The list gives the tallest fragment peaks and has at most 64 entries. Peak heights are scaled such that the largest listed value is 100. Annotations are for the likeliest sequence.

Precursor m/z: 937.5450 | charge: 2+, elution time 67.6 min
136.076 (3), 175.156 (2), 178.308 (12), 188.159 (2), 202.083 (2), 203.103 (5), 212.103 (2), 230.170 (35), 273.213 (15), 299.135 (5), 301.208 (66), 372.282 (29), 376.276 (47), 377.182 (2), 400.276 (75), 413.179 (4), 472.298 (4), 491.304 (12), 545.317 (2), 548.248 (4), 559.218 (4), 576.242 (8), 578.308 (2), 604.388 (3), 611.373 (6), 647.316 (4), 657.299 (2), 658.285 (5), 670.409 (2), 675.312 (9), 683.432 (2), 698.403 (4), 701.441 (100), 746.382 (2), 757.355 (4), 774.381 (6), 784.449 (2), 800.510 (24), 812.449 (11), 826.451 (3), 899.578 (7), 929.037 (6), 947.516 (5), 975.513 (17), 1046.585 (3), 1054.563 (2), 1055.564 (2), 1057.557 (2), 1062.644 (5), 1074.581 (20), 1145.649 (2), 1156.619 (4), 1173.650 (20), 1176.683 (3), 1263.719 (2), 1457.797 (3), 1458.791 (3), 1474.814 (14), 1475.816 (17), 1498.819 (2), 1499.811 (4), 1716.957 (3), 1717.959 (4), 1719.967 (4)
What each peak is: y1 at 376.276 | y2 at 491.304 | y3 at 604.388 | y4 at 701.441 | y5 at 800.510 | y6 at 899.578 | y7 at 1062.644 | y8 at 1176.683 | y9 at 1263.719 | y11 at 1474.814 | b1 at 301.208 | b2 at 400.276 | b4 at 611.373 | b5 at 698.403 | b6 at 812.449 | b7 at 975.513 | b8 at 1074.581 | b9 at 1173.650 | b12 at 1498.819 | y4-H2O at 683.432 | y11-NH3 at 1457.797 | b8-NH3 at 1057.557 | b9-NH3 at 1156.619 | a1 at 273.213 | a2 at 372.282 | a5 at 670.409 | a6 at 784.449 | a7 at 947.516 | a8 at 1046.585 | a9 at 1145.649 | precursor-NH3(2+) at 929.037 | internal NS at 202.083 | internal PN at 212.103 | internal PNS at 299.135 | internal NYV at 377.182 | internal PNSN at 413.179 | internal PNSNY at 576.242 | internal PNSNYV at 675.312 | imm Y at 136.076 | cleaved tag at 230.170 | y11-NH3 iso1 at 1458.791 | y11 iso1 at 1475.816 | b12 iso1 at 1499.811
Candidates, best first:
#1 [+229.1629]-AVPNSNYVVPIDK[+229.1629] (prob. 0.99)
Theoretical neutral mass: 1873.0715 Da | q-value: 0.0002 | Neutral mass: 1873.075 Da

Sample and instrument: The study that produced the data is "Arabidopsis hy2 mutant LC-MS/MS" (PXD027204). The sample analysed here came from Arabidopsis thaliana. The sample: strain: Col-4; material: seedlings; genotype: wild type; medium: half-strength Murashige and Skoog, 1% sucrose, agar; fraction: 5. The enzyme used for digestion was trypsin. Mass spectrometer: Orbitrap Fusion Lumos. Fragmentation method: HCD.